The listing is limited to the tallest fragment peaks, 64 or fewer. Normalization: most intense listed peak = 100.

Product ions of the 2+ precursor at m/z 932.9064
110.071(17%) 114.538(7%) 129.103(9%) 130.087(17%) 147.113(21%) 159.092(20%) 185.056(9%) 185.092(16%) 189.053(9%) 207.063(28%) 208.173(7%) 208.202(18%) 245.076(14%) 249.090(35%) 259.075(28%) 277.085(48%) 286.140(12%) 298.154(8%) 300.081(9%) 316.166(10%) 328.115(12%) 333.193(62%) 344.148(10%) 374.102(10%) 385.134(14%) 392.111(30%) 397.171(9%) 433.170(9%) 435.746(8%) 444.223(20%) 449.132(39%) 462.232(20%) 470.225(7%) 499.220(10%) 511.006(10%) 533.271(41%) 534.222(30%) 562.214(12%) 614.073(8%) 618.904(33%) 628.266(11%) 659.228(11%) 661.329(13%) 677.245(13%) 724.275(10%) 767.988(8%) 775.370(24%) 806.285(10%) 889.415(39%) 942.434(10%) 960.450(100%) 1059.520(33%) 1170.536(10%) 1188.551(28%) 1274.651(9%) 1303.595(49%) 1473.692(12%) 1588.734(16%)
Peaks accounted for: 147.113 (y1 +K), 333.193 (y2 +W), 462.232 (y3 +E), 533.271 (y4 +A), 661.329 (y5 +Q), 775.370 (y6 +N), 889.415 (y7 +N), 960.450 (y8 +A), 1059.520 (y9 +V), 1188.551 (y10 +E), 1303.595 (y11 +D), 1473.692 (y13 +GL), 1588.734 (y14 +D), 277.085 (b2 +M(+15.99)E), 392.111 (b3 +D), 449.132 (b4 +G), 562.214 (b5 +L), 677.245 (b6 +D), 806.285 (b7 +E), 129.103 (y1-H2O), 130.087 (y1-NH3), 316.166 (y2-NH3), 444.223 (y3-H2O), 942.434 (y8-H2O), 259.075 (b2-H2O), 328.115 (b3-CH4SO), 374.102 (b3-H2O), 385.134 (b4-CH4SO), 659.228 (b6-H2O), 249.090 (a2), 534.222 (a5), 245.076 (internal-ED), 286.140 (internal-DGL), 159.092 (immonium W)
Best candidate: M(+15.99)EDGLDEVANNQAEWK, probability 0.99
PTMs: oxidation on M1
Precursor mass error: +2.0 ppm
Cleavages seen: 14 of 15
Measured neutral mass: 1863.798 Da

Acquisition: Protein cleavage by trypsin. The peptide ions were fragmented by HCD; the mass spectrometer was Q Exactive.